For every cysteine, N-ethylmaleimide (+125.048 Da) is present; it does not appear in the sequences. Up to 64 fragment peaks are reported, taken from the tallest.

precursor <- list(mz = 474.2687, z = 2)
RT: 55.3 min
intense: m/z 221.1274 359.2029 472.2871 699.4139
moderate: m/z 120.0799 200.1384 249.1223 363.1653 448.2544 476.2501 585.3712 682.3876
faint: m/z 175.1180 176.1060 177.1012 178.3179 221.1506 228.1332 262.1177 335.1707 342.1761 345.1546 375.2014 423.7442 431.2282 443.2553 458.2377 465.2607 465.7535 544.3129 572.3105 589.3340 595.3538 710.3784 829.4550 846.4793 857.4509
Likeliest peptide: TFNIIPSR
Certainty: near certain
Modifications: none
Elemental formula: C43H70N12O12
Error: -0.8 ppm
Explained intensity: 93%
Bond coverage: 6 of 7
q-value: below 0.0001
Fragment matches:
y1 175.1180
y3 359.2029
y4 472.2871
y5 585.3712
y6 699.4139
y7 846.4793
y7²⁺ 423.7442
b2 249.1223
b3 363.1653
b4 476.2501
b5 589.3340
y3-NH3 342.1761
y4-NH3²⁺ 228.1332
y6-NH3 682.3876
y7-NH3 829.4550
b3-H2O 345.1546
b4-H2O 458.2377
b5-NH3 572.3105
a2 221.1274
a3 335.1707
a4 448.2544
precursor-H2O²⁺ 465.2607
precursor-NH3²⁺ 465.7535
int(FN) 262.1177
int(FNI) 375.2014
F immonium 120.0799

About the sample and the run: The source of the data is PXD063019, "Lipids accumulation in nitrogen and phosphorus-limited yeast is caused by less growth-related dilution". Species in the dataset: Yarrowia lipolytica and Rhodotorula toruloides. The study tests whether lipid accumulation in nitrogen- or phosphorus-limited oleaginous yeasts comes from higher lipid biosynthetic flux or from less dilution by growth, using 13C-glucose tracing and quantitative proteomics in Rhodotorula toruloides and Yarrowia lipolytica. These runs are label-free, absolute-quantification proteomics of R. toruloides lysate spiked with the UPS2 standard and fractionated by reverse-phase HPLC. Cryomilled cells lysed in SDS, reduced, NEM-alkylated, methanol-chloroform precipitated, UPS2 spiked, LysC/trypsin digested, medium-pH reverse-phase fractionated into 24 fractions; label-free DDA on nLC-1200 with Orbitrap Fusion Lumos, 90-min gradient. Conditions of this sample: strain: IFO0880; material: cells; method: label-free data-dependent acquisition, Orbitrap Fusion Lumos. Proteins were subjected to digestion with trypsin. Ion dissociation was performed by HCD.